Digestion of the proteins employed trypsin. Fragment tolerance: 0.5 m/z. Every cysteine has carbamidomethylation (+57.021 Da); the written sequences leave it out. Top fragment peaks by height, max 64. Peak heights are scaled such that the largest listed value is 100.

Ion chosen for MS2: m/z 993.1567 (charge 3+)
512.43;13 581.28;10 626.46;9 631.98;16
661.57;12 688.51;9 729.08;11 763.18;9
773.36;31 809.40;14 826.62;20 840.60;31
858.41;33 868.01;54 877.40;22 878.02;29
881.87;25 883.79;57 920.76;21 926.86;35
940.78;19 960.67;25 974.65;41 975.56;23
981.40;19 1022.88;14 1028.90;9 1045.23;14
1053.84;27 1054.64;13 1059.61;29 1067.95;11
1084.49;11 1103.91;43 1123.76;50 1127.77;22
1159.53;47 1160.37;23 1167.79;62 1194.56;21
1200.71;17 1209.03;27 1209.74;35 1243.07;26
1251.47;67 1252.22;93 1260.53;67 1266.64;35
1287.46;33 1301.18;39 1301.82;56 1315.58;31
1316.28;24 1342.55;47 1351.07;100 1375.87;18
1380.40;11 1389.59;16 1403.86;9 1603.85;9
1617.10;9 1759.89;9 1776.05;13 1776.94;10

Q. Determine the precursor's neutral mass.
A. Take the m/z, subtract 1.00728, multiply what remains by 3, and you get 2976.448 Da.

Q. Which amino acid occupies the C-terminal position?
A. Methionine, M.

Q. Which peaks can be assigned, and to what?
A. y6 661.57 | y16++ 858.41 | y19++ 1053.84 | y20++ 1103.91 | y21++ 1167.79 | y23++ 1260.53 | y23+++ 840.60 | y24+++ 883.79 | y25++ 1389.59 | y25+++ 926.86 | b11++ 631.98 | b12 1375.87 | b14 1603.85 | b19++ 1059.61 | b20++ 1123.76 | b21++ 1159.53 | b21+++ 773.36 | b22++ 1194.56 | b23++ 1251.47 | b24++ 1301.18 | b24+++ 868.01 | b25++ 1351.07 | y19-H2O++ 1045.23 | y25-H2O++ 1380.40 | b13-H2O++ 729.08

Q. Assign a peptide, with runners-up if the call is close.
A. SLEEGQKVEFDIVEGDRGEQAANVVKM, probability 99%

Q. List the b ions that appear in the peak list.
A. b11, b12, b14, b19, b20, b21, b22, b23, b24 and b25.